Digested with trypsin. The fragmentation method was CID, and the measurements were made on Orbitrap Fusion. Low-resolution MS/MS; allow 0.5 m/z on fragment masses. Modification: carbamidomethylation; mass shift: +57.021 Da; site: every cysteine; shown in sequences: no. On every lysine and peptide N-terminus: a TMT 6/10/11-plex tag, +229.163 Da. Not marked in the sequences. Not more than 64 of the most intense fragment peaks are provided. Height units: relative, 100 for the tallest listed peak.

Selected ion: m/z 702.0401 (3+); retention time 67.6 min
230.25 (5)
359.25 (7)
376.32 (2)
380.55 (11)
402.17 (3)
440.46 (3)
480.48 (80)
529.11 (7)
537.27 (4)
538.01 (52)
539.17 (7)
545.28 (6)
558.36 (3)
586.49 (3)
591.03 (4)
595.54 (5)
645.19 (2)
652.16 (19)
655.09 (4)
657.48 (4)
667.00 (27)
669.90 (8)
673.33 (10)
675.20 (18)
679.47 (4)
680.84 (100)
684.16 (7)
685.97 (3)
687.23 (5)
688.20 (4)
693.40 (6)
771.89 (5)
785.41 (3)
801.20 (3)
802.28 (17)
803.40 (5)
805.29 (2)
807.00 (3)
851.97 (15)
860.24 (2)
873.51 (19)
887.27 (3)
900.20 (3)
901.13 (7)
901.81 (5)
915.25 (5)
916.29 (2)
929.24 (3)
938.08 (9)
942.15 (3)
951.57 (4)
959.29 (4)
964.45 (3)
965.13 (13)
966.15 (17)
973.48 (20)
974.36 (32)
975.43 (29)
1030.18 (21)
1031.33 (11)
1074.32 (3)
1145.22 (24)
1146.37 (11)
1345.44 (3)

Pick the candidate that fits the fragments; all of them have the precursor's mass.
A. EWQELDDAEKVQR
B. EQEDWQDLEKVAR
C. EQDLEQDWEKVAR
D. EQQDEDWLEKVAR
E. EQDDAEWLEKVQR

Choose A, EWQELDDAEKVQR. The matched b and y ions number 20 for A, 4 for B, 3 for C, 5 for D and 8 for E.

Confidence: 0.99
What each peak is: y6++ = 480.48, y7++ = 538.01, b7 = 1145.22, b6 = 1030.18, y9++ = 652.16, y12++ = 873.51, b4 = 802.28, b10++ = 851.97, b12++ = 965.13, b7 isotope = 1146.37, y4++ = 380.55, b6 isotope = 1031.33, b9++ or b3 = 673.33, b2 = 545.28, b4 isotope = 803.40, b5 = 915.25, b3-H2O = 655.09, y6 = 959.29, b9 = 1345.44, y7 = 1074.32, y3 = 402.17, a3 = 645.19, b5 isotope = 916.29